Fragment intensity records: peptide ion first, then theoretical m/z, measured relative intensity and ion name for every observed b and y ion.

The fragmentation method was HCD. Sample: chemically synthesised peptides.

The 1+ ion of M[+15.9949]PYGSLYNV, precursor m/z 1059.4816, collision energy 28
232.129	29	y2
245.095	52	b2
395.193	30	y3
408.159	100	b3
465.180	44	b4
508.277	10	y4
552.212	66	b5
652.330	26	y6
665.296	70	b6
815.393	23	y7
828.360	66	b7
912.446	37	y8
942.403	30	b8

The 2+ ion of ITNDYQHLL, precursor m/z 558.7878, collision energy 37
132.102	8	y1
215.139	38	b2
245.186	14	y2
329.182	2	b3
382.245	100	y3
444.209	4	b4
510.303	13	y4
673.367	15	y5
788.394	15	y6
872.390	24	b7
902.437	19	y7
985.474	5	b8
1003.484	23	y8

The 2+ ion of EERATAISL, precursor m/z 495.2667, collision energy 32
132.102	52	y1
219.134	99	y2
329.661	2	b6^2
332.218	1	y3
415.194	5	b3
429.719	2	b8^2
587.278	9	b5
658.315	98	b6
771.400	100	b7
858.432	32	b8

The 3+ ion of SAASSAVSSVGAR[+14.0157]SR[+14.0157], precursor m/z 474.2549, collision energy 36
159.076	79	b2
189.135	22	y1
230.114	13	b3
276.167	3	y2
317.146	6	b4
424.241	27	y8^2
473.775	45	y9^2
509.294	36	y10^2
552.810	54	y11^2
574.342	5	y5
596.326	100	y12^2
631.844	87	y13^2
847.474	12	y8

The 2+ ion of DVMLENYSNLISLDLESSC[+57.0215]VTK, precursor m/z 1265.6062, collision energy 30
215.103	39	b2
248.160	11	y2
346.143	53	b3
459.227	21	b4
507.260	11	y4
588.270	8	b5
594.292	18	y5
681.324	49	y6
810.366	25	y7
865.376	27	b7
923.450	31	y8
1038.477	46	y9
1151.561	20	y10
1179.535	21	b10
1238.593	100	y11
1351.677	46	y12
1464.761	20	y13
1665.836	8	y15

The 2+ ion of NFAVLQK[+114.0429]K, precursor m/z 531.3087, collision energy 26
147.113	5	y1
262.119	79	b2
333.156	78	b3
365.235	3	y5^2
389.251	15	y2
400.753	4	y6^2
432.224	22	b4
474.287	21	y7^2
517.309	24	y3
545.308	4	b5
630.393	78	y4
729.462	64	y5
800.499	100	y6
915.505	2	b7
947.567	2	y7

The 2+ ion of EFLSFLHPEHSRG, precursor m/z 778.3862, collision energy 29
277.118	16	b2
319.172	4	y3
390.202	7	b3
410.196	10	y7^2
456.231	10	y4
477.234	4	b4
540.273	8	y9^2
583.789	22	y10^2
585.274	5	y5
640.331	20	y11^2
682.327	100	y6
713.865	7	y12^2
819.386	51	y7
874.446	17	b7
932.470	17	y8
1079.538	13	y9
1166.570	22	y10
1279.654	7	y11

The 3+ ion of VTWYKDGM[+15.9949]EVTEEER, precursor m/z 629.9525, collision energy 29
175.119	19	y1
201.123	49	b2
304.162	14	y2
332.151	6	y5^2
433.204	13	y3
562.247	21	y4
563.747	6	b9^2
663.294	88	y5
669.796	53	y11^2
751.327	74	y12^2
762.363	22	y6
844.367	100	y13^2
891.405	13	y7
894.891	31	y14^2
1095.462	11	y9
1126.487	11	b9
1210.489	21	y10
1338.584	9	y11

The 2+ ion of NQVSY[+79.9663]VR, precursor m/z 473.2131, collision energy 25
175.119	5	y1
243.109	48	b2
274.187	7	y2
302.628	4	y4^2
342.177	12	b3
352.162	2	y5^2
517.217	9	y3
604.249	89	y4
703.317	100	y5

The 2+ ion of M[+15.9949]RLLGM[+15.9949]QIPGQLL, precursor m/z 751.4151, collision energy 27
132.102	2	y1
245.186	10	y2
304.144	1	b2
373.245	2	y3
417.228	2	b3
431.717	8	b7^2
488.259	9	b8^2
527.319	92	y5
530.312	6	b4
536.786	2	b9^2
565.296	1	b10^2
587.333	1	b5
629.326	18	b11^2
640.403	3	y6
685.868	19	b12^2
734.369	3	b6
862.427	8	b7
975.511	100	b8
1129.586	3	b10
1257.644	9	b11

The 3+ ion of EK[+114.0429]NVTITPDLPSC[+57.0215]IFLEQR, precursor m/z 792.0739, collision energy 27
175.119	4	y1
303.178	11	y2
372.188	3	b2
400.219	1	b6^2
432.220	14	y3
450.743	4	b7^2
483.247	2	y7^2
486.231	2	b3
545.304	14	y4
556.783	3	b9^2
575.290	74	y9^2
585.299	5	b4
613.325	3	b10^2
631.832	11	y10^2
661.851	1	b11^2
686.347	7	b5
692.373	38	y5
737.872	30	y12^2
788.395	16	y13^2
799.431	22	b6
805.457	16	y6
900.479	28	b7
965.487	16	y7
1052.519	22	y8
1112.558	16	b9
1149.572	100	y9
1225.642	19	b10
1262.656	5	y10
1377.683	4	y11
1474.736	11	y12

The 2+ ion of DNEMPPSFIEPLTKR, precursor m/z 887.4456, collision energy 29
175.119	2	y1
230.077	9	b2
359.120	26	b3
490.160	3	b4
594.343	7	y10^2
614.398	6	y5
642.869	100	y11^2
708.389	4	y12^2
743.441	3	y6
856.525	3	y7
1003.594	3	y8
1090.625	3	y9
1187.678	13	y10
1284.731	37	y11
1415.771	2	y12